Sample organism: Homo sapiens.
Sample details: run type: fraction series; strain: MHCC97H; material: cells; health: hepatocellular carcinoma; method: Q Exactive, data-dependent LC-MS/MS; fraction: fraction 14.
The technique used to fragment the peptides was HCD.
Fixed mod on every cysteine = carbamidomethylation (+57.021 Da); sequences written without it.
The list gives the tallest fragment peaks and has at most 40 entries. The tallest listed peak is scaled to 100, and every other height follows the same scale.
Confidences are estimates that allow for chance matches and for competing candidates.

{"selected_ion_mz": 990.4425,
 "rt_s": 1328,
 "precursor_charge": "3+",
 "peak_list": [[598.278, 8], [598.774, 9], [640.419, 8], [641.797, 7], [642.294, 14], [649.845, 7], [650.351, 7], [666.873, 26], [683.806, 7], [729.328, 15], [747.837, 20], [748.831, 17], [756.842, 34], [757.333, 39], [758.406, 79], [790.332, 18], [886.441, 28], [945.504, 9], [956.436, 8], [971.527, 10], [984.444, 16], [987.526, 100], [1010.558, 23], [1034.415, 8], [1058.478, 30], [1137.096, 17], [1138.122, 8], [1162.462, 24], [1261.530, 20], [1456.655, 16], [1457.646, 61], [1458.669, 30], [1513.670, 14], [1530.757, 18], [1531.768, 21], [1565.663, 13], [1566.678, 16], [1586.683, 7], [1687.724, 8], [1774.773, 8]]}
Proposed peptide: FPDREENAVHSTEPVVQEN[Deamidated]GDEAGEGR
P(correct): 0.90
Elemental formula: C122H185N37O50 | Error: -0.5 ppm | Measured neutral mass: 2968.306 Da
What each peak is: y14 = 1457.646; b13^2 = 756.842; b9 = 1058.478; y11 = 1162.462; b13-H2O^2 = 747.837; y12 = 1261.530; y8 = 790.332; parent-H2O^3 = 984.444; y14^2 = 729.328; b10^2 M+1 = 598.774; y17 = 1774.773; y10 = 1034.415; y16 = 1687.724; b10^2 = 598.278; y18^2 = 956.436; y15 = 1586.683; b11^2 = 641.797; b12-NH3^2 = 683.806